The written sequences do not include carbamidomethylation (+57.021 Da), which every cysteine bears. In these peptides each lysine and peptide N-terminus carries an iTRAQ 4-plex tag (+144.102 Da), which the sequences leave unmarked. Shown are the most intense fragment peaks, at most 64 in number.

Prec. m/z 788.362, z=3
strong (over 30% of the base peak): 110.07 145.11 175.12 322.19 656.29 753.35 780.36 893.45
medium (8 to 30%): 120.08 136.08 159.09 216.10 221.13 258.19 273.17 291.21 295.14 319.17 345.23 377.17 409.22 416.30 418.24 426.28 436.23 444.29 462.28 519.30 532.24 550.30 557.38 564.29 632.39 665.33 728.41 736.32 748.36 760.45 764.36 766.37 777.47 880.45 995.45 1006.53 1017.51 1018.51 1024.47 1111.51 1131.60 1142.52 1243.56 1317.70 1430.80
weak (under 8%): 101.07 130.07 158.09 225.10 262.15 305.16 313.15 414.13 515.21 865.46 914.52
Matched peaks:
175.12 → y1+
409.22 → y3+
764.36 → y6+
1024.47 → y8+
1111.51 → y9+
550.30 → b3+
665.33 → b4+
766.37 → b5+
158.09 → y1-NH3+
748.36 → b5-H2O+
110.07 → immonium H
136.08 → immonium Y
159.09 → immonium W
145.11 → cleaved tag
Leading candidate: YELDTWYHSPYPEEYAR (99%)
Mods: only the fixed ones
Calculated mass: 2362.0664 Da
Share of listed intensity explained: 26%
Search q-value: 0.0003
From protein: Histone acetyltransferase KAT7 (Kat7, Q5SVQ0)
Location: 347-363
Measured neutral mass: 2362.064 Da
Residues the ladder does not order: Y1-L3, W6-H8, P10-Y11, P12-E14, Y15-A16

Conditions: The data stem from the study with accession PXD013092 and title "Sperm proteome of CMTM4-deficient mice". The sample derives from Mus musculus. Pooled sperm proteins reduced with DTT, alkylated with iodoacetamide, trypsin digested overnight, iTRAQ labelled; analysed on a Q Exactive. Sample details: material: sperm; itraq mix: Cmtm4 knockout and wild type. The proteins had been digested by trypsin. The peptides were measured on Q Exactive.